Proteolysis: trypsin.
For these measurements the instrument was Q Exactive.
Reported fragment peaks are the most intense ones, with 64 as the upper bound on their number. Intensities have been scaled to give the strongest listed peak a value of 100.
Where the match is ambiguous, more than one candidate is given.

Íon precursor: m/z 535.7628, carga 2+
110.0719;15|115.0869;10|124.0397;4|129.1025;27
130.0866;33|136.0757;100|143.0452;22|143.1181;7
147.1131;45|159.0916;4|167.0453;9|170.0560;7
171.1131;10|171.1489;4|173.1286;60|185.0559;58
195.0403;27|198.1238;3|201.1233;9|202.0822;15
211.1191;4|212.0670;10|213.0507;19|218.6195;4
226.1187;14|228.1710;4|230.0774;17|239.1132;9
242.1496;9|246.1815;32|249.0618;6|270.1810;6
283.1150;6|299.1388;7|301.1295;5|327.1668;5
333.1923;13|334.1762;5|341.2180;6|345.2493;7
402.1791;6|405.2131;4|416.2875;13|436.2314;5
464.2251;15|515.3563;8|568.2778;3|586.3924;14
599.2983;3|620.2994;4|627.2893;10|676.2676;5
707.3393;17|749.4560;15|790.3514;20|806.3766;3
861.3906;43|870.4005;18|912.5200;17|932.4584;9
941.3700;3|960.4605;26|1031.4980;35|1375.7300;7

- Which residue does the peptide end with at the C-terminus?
  The residue is lysine (K).

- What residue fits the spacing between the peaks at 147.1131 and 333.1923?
  The gap amounts to 186.0792; the matching residue is tryptophan (W) at residue mass 186.0793.

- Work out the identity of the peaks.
  y1 +K	147.1131
y2 +W	333.1923
y5 +GTE	620.2994
y6 +S	707.3393
y7 +Y	870.4005
b2 +SL	201.1233
y1-H2O	129.1025
y1-NH3	130.0866
a2	173.1286
imm(Y)	136.0757
imm(W)	159.0916

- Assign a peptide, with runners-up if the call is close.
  {"SLYSGTEWK": 0.99}
Probably mixed in: DNPQTHYYAVAVVK (3+, m/z 535.61): b2 230.0774, y2 246.1815, y3 345.2493, y4 416.2875, y5 515.3563, y6 586.3924, y7 749.4560, y8 912.5200, y12 1375.7300